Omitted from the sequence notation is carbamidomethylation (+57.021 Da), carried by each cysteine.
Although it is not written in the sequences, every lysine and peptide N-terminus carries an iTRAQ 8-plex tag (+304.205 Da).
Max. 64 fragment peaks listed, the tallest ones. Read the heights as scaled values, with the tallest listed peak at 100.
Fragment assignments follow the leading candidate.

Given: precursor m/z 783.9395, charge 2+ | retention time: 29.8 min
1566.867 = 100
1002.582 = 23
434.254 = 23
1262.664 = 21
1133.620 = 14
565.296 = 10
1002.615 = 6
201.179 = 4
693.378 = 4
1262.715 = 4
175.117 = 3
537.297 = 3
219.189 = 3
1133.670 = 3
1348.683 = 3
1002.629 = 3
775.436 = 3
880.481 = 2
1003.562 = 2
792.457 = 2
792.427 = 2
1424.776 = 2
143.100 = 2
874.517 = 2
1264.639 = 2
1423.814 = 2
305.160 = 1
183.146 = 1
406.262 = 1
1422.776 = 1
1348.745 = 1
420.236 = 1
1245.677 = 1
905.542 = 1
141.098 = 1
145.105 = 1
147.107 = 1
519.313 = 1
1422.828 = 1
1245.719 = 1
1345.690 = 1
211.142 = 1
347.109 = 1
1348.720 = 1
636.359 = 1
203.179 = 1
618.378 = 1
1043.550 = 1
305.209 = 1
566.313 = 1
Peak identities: precursor (1566.867), y10 (1002.582), b1 (434.254), y11 (1133.620), b2 (565.296), y7 (693.378), y1 (175.117), a2 (537.297), b4 (775.436), y8 (792.427), b5 (874.517), y2-NH3 (305.160), a1 (406.262), b10 (1245.677)
Proposed peptides:
- EMPIVGGSGLFR, moderate
- EMPIVGGTGVFR, very low
The evidence is split between these peptides.

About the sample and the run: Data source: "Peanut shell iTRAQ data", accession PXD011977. Organism: Arachis hypogaea. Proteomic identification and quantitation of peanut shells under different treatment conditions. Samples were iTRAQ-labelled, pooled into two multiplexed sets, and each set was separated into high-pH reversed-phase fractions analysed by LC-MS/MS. Sample details: run type: fraction series; material: shell; extract: high-pH reversed-phase peptide fraction; itraq channels: mixed treatment conditions. Digestion: trypsin. Analysis was carried out on TripleTOF 5600.